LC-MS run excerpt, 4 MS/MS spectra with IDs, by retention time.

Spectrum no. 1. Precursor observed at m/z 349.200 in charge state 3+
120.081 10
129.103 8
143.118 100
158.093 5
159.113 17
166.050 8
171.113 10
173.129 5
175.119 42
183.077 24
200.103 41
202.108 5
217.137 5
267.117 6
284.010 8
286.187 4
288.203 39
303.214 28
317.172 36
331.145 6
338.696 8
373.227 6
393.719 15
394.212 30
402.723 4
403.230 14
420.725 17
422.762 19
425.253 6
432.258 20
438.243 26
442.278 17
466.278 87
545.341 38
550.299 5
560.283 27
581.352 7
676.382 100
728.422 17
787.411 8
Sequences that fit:
1) [+42.0106]-KAQMIEKR (prob. 99%)
Matched peaks:
- 143.118: a1
- 158.093: y1-NH3
- 171.113: b1
- 175.119: y1
- 200.103: internal AQ
- 286.187: y2-NH3
- 303.214: y2
- 331.145: internal AQM
- 338.696: y5++
- 393.719: y6-H2O++
- 394.212: y6-NH3++
- 402.723: y6++
- 432.258: y3
- 438.243: y7++
- 545.341: y4
- 676.382: y5
- 787.411: y6-NH3

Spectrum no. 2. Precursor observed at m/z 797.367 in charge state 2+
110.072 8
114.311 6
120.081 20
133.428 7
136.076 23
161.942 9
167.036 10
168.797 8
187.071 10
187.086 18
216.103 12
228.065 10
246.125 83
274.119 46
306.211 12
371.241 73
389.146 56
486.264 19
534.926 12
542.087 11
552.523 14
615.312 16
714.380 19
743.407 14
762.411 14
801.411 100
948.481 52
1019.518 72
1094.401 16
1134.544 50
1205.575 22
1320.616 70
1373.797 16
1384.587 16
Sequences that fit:
1) SWDADAFSVEDPVR (prob. 99%)
Matched peaks:
- 120.081: imm. F
- 187.071: internal DA
- 246.125: a2
- 274.119: b2
- 371.241: y3
- 389.146: b3
- 486.264: y4
- 615.312: y5
- 714.380: y6
- 801.411: y7
- 948.481: y8
- 1019.518: y9
- 1134.544: y10
- 1205.575: y11
- 1320.616: y12

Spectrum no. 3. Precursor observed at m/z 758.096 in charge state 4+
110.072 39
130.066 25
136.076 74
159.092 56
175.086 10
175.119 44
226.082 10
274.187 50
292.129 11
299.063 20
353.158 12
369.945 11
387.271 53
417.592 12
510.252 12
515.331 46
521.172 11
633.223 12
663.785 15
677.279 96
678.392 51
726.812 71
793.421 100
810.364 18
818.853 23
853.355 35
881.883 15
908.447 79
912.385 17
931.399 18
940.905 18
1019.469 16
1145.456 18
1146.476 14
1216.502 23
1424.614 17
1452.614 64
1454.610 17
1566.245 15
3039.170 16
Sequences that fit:
1) [+43.0058]-REYWDYESHVVEWGNQDDYQLVR (prob. 90%)
Matched peaks:
- 110.072: imm. H
- 136.076: imm. Y
- 159.092: imm. W
- 175.119: y1
- 274.187: y2
- 292.129: internal YQ
- 387.271: y3
- 515.331: y4
- 678.392: y5
- 793.421: y6
- 818.853: b12++
- 908.447: y7
- 931.399: b14-H2O++

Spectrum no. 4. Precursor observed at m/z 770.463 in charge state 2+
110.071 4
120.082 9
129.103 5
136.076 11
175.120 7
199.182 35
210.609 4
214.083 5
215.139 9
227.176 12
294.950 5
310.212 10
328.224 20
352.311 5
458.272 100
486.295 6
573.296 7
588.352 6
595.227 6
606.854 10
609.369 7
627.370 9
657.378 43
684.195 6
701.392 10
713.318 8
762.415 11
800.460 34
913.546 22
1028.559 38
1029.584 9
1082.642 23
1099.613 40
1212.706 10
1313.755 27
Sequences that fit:
1) IITLADIVKDPVSR (prob. 99%)
Matched peaks:
- 175.120: y1
- 199.182: a2
- 215.139: internal IT
- 227.176: b2
- 310.212: b3-H2O
- 328.224: b3
- 458.272: y4
- 573.296: y5
- 606.854: y11++
- 609.369: b6-H2O
- 627.370: b6
- 657.378: y12++
- 701.392: y6
- 800.460: y7
- 913.546: y8
- 1028.559: y9
- 1082.642: b10
- 1099.613: y10
- 1212.706: y11
- 1313.755: y12

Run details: Sample species: Homo sapiens. Frag. method: HCD.